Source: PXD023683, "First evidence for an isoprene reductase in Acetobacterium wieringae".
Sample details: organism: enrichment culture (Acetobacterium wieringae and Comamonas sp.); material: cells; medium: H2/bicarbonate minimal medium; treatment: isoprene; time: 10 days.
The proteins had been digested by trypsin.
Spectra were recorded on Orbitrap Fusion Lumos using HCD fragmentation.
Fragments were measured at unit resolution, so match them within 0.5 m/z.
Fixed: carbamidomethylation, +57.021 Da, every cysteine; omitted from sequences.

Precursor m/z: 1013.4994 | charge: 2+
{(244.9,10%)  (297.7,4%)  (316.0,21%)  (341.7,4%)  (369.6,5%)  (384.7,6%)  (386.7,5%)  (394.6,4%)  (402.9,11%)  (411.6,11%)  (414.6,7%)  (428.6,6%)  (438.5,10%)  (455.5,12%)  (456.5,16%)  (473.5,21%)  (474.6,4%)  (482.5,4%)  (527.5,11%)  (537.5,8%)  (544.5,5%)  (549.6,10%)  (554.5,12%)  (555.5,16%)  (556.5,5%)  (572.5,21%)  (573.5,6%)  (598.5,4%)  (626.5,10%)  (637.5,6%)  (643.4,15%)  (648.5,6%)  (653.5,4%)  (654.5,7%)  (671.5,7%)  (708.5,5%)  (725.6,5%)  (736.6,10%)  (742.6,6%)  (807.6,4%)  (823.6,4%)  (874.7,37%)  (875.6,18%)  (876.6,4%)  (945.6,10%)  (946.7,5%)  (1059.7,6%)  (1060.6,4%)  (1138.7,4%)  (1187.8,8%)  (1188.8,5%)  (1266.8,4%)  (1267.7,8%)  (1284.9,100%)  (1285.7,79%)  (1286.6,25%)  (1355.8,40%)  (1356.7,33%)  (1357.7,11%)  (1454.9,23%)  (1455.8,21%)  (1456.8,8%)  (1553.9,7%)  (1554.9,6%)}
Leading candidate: SANEAVVAPGANAPEVSWEK (very high, 99%)
Modifications: none; Precursor mass error: +1.9 ppm; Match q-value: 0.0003
Peak identities:
549.6,y4+
648.5,y5+
874.7,y7+
945.6,y8+
1059.7,y9+
1187.8,y11+
1284.9,y12+
1355.8,y13+
1454.9,y14+
1553.9,y15+
473.5,b5+
572.5,b6+
671.5,b7+
742.6,b8+
1266.8,y12-H2O+
1267.7,y12-NH3+
455.5,b5-H2O+
456.5,b5-NH3+
554.5,b6-H2O+
555.5,b6-NH3+
653.5,b7-H2O+
654.5,b7-NH3+
725.6,b8-NH3+
544.5,a6+
474.6,b5+ isotope
556.5,b6-NH3+ isotope
573.5,b6+ isotope
875.6,y7+ isotope
946.7,y8+ isotope
1060.6,y9+ isotope
1188.8,y11+ isotope
1285.7,y12+ isotope
1356.7,y13+ isotope
1455.8,y14+ isotope
1554.9,y15+ isotope